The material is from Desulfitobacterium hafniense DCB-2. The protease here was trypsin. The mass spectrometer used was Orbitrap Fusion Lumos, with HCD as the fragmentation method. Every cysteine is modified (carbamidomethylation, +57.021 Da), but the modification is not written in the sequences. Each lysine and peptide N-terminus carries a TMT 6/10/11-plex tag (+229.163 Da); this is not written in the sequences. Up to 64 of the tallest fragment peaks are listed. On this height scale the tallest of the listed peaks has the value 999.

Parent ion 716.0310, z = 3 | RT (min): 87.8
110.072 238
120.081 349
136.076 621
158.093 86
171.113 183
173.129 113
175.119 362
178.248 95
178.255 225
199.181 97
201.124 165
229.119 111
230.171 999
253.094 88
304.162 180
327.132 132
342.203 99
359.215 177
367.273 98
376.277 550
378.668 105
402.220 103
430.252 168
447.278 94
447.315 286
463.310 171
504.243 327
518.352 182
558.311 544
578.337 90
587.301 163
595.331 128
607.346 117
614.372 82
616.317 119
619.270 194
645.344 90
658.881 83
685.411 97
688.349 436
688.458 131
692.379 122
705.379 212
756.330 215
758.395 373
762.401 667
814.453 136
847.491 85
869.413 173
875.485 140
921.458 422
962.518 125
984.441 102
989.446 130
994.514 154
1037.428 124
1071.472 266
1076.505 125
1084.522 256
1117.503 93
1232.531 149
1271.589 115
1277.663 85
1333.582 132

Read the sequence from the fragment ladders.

A neutral mass of 2145.071 Da follows from the precursor at m/z 716.0310 with charge 3+.

Series: y; read from: C-terminus; start: water plus a proton (19.018):
y1 175.119: +156.101 = R
y2 304.162: +129.043 = E
y4 504.243: +200.081 = maybe A + E; order not shown
y5 619.270: +115.027 = D
y6 756.330: +137.060 = H
y7 869.413: +113.083 = L/I
y8 984.441: +115.028 = D
y9 1071.472: +87.031 = S
y11 1271.589: +200.117 = maybe L/I + S, or T + V; order not shown
Between the last y ion and the whole peptide (MH+): 874.49 = residues not identified by this step

b series, N-terminal residue first, counted from a proton (1.007):
b1 359.215: +358.208 = E with the terminal +229.16
b2 430.252: +71.037 = A
b3 558.311: +128.059 = Q
b4 705.379: +147.068 = F
b5 762.401: +57.022 = G
b6 875.485: +113.084 = L/I
b7 962.518: +87.033 = S
b? 1277.663: +315.145 = residues not identified by this step

b 962.518 plus y 1071.472 differs from the neutral mass plus two protons by 113.10 = L/I

Partial sequence: EAQFGLSLSDLHD(200.081 Da)ER. L is written for L/I.

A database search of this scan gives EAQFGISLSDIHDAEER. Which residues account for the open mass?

200.081 = AE (calculated 200.080)
The peptide's calculated mass is 2145.054 Da.

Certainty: 0.99
Fragment ions: {"230.171": "cleaved tag", "762.401": "b5", "558.311": "b3", "688.349": "b4-NH3", "175.119": "y1", "120.081": "F immonium", "504.243": "y4", "1071.472": "y9", "110.072": "H immonium", "756.330": "y6", "705.379": "b4", "619.270": "y5", "171.113": "internal GI", "304.162": "y2", "359.215": "b1", "869.413": "y7", "430.252": "b2", "201.124": "internal IS", "875.485": "b6", "962.518": "b7", "1271.589": "y11", "173.129": "internal IS-CO", "229.119": "internal DI", "378.668": "y6++", "984.441": "y8", "253.094": "internal HD", "158.093": "y1-NH3", "1277.663": "b10", "847.491": "a6"}